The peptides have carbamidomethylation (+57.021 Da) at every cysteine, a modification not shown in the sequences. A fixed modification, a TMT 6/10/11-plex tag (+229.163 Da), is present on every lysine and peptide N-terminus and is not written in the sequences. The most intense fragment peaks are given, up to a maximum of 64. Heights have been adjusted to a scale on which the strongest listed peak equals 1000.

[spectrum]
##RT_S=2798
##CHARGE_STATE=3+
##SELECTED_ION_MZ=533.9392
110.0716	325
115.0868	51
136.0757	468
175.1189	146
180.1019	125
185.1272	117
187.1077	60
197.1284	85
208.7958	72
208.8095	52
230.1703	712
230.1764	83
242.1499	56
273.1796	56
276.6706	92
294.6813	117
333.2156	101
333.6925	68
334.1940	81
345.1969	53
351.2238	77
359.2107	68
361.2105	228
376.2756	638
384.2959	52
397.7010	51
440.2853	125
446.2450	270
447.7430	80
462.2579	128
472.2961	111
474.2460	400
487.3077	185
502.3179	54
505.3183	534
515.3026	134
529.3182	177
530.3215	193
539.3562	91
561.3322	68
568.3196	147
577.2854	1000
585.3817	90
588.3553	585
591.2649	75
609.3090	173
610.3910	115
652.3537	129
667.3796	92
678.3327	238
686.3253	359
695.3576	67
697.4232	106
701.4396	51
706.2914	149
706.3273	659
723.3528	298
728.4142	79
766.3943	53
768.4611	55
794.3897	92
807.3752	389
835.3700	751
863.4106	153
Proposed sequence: MTDEEIM(ox)EK, probability 99%
Modified residues: oxidation on M7 | Elemental formula: C61[13C]8H116N12[15N]2O24S2 | Monoisotopic mass: 1598.7937 Da | Precursor error: +1.3 ppm | Explained intensity: 51% | Bonds covered: 8 of 8 | From protein: Serine/threonine-protein kinase PAK 2 (PAK2, Q13177) | Location: 227-235 | Organism: Homo sapiens | Observed mass: 1598.796 Da | Residues whose order the peaks leave open: none
Peak annotations: {"230.1703": "whole tag", "333.2156": "a1+", "361.2105": "b1+", "376.2756": "y1+", "447.7430": "y5++", "462.2579": "b2+", "487.3077": "y2-H2O+", "505.3183": "y2+", "577.2854": "b3+", "588.3553": "y3-CH4SO+", "652.3537": "y3+", "678.3327": "a4+", "701.4396": "y4-CH4SO+", "706.3273": "b4+", "807.3752": "a5+", "835.3700": "b5+"}

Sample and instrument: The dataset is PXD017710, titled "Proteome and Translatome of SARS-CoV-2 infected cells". Source species: Homo sapiens. Sample details: run type: fraction series; material: cells; fraction: 2. Protease: trypsin. Spectra from Q Exactive HF, fragmentation method HCD.